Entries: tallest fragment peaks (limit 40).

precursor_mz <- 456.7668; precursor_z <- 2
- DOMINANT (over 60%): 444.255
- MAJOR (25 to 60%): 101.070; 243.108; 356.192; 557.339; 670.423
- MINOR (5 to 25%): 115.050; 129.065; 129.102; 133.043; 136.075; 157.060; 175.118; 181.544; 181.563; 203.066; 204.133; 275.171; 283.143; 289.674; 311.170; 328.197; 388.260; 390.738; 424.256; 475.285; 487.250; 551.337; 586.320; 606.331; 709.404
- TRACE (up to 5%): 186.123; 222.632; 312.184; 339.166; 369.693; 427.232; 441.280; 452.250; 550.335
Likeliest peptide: GGQIIPTAR, probability 0.99
Modifications: none | Formula: C39H69N13O12 | Calculated mass: 911.5189 Da | Precursor mass error: +0.2 ppm | Explained intensity: 64% | Bonds covered: 5 of 8 | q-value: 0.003 | Neutral mass: 911.519 Da | Termini: one end was not made by the enzyme | Residues whose order the peaks leave open: P6-A8
Fragment ions: imm Q at 101.070; b2 at 115.050; y1 at 175.118; y4 2+ at 222.632; b3 at 243.108; a4 at 328.197; b4-NH3 at 339.166; b4 at 356.192; y7-H2O 2+ at 390.738; y4-NH3 at 427.232; y4 at 444.255; b5-NH3 at 452.250; y5 at 557.339; y6 at 670.423

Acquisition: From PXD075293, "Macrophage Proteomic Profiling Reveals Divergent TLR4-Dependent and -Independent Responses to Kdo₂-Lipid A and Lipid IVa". This one is from Mus musculus. Conditions of this sample: strain: immortalized bone-marrow-derived macrophages (iBMDM); material: cells; genotype: AOAH knockout; treatment: Pam3CSK4 priming then transfected Kdo2-lipid A (double stimulation); time: 6 h priming then 24 h transfection. Proteolysis: trypsin. Acquisition details: instrument LTQ Orbitrap Elite, fragmentation HCD.